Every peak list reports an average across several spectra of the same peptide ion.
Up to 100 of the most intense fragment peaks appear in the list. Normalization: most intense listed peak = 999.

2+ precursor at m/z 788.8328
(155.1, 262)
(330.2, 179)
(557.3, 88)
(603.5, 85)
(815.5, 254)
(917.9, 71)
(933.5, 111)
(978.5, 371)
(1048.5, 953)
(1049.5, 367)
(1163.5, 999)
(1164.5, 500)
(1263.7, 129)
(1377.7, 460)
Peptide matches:
1. QADVDAYMYSEER (fairly high, 90%)
Calculated mass: 1575.6511 Da; Share of listed intensity explained: 68%; Backbone bonds with an ion: 3 of 12
Peak annotations: y8 1048.5, y9 1163.5, y11 1377.7, y8 iso1 1049.5, y9 iso1 1164.5

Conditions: Sample source (organism): Zea mays. Note that fragmentation was by HCD. Fragment m/z values are accurate only to about 0.5.